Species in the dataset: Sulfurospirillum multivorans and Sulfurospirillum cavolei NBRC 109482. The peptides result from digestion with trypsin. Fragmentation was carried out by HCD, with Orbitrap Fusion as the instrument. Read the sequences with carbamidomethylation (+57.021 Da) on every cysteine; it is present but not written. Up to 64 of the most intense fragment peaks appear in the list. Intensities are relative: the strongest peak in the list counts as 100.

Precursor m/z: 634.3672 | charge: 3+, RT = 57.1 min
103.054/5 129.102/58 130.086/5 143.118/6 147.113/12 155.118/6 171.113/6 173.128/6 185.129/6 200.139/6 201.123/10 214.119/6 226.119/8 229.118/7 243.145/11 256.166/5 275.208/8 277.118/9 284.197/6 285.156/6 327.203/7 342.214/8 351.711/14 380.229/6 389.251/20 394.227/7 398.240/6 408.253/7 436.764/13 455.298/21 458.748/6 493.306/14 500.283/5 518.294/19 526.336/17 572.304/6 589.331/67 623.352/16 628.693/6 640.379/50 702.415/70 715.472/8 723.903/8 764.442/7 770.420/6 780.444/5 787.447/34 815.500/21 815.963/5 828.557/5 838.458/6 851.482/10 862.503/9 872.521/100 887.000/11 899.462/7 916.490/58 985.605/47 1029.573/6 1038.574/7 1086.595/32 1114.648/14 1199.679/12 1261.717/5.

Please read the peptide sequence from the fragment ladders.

In neutral form, the 3+ precursor at m/z 634.3672 has a mass of 1900.080 Da.

Reading the y ions from the C-terminus, with water plus a proton (19.018) as the start:
y1 147.113: +128.095 = K
y2 275.208: +128.095 = K
y3 389.251: +114.043 = N
y4 518.294: +129.043 = E
y5 589.331: +71.037 = A
y6 702.415: +113.084 = L/I
y7 815.500: +113.085 = L/I
y8 872.521: +57.021 = G
y9 985.605: +113.084 = L/I
y10 1114.648: +129.043 = E
y11 1261.717: +147.069 = F
What remains between the final y ion and the whole peptide (MH+)? 639.37 = an unread stretch

b series read N-terminus first; origin at a proton (1.007):
b2 200.139: +199.132 = a gap that fits A + K (order open)
b4 342.214: +142.075 = tentatively A + A
b5 455.298: +113.084 = L/I
b6 526.336: +71.038 = A
b7 640.379: +114.043 = N
b8 787.447: +147.068 = F
b9 916.490: +129.043 = E
b10 1029.573: +113.083 = L/I
b11 1086.595: +57.022 = G
b12 1199.679: +113.084 = L/I

Putting the steps together: (199.132 Da)(142.075 Da)LANFELGLLAENKK. This is not a full sequence. Read L as L or I.

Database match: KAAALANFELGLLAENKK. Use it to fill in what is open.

KA accounts for the 199.132 gap (calc. 199.132).
AA accounts for the 142.075 gap (calc. 142.074).
The peptide's calculated mass is 1900.078 Da.

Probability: 99%
Marked peaks:
129.10	y1-H2O+
130.09	y1-NH3+
143.12	internal LG-CO
147.11	y1+
171.11	internal LG
185.13	internal AL
200.14	b2+
214.12	internal AAA
243.15	internal NK
256.17	internal AAL
275.21	y2+
277.12	internal FE
284.20	internal LGL
327.20	internal AAAL
342.21	b4+
351.71	y6++
389.25	y3+
394.23	b8++
408.25	y7++
436.76	y8++
455.30	b5+
458.75	b9++
493.31	y9++
500.28	y4-H2O+
518.29	y4+
526.34	b6+
572.30	y5-NH3+
589.33	y5+
623.35	b7-NH3+
628.69	parent-NH3+++
640.38	b7+
702.42	y6+
723.90	y13++
770.42	b8-NH3+
780.44	y14++
787.45	b8+
815.50	y7+
815.96	y15++
851.48	y16++
872.52	y8+
887.00	y17++
899.46	b9-NH3+
916.49	b9+
985.61	y9+
1029.57	b10+
1086.60	b11+
1114.65	y10+
1199.68	b12+
1261.72	y11+